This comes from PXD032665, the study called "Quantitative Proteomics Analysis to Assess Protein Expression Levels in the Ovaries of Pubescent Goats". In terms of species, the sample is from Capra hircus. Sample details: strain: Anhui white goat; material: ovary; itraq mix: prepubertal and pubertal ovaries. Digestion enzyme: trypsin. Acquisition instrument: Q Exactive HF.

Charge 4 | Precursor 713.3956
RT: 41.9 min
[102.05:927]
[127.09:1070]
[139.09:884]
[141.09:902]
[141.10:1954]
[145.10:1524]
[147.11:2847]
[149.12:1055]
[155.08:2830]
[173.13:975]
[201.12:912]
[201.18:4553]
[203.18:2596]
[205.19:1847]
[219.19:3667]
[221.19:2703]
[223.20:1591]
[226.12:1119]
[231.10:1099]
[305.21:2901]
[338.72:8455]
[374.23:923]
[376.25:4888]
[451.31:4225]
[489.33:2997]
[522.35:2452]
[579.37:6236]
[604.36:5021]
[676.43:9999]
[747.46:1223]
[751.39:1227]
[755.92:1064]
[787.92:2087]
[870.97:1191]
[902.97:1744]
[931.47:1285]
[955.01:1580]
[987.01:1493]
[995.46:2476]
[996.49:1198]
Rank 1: (+304.21)-ALDM(+15.99)EDFK(+304.21)TEVSIAPGAK(+304.21) (99%)
Modifications: an iTRAQ 8-plex tag on the N-terminus, oxidation on M4, an iTRAQ 8-plex tag on K8 and an iTRAQ 8-plex tag on K18; Elemental formula: C105[13C]21H208N29[15N]3O39S; Monoisotopic mass: 2849.5613 Da; Explained intensity: 69%; Cleavages seen: 12 of 17; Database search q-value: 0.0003
Assignments: [(451.31, "y1"), (522.35, "y2"), (579.37, "y3"), (676.43, "y4"), (338.72, "y4 2+"), (747.46, "y5"), (374.23, "y5 2+"), (376.25, "b1"), (489.33, "b2"), (604.36, "b3"), (751.39, "b4"), (995.46, "b6"), (787.92, "b8 2+"), (902.97, "b10 2+"), (931.47, "b6-CH4SO"), (987.01, "b12-H2O 2+"), (127.09, "int(PG-CO)"), (155.08, "int(PG)"), (173.13, "int(SI-CO)"), (201.12, "int(SI)"), (226.12, "int(APG)"), (231.10, "int(TE)"), (102.05, "E immonium"), (305.21, "tag ion")]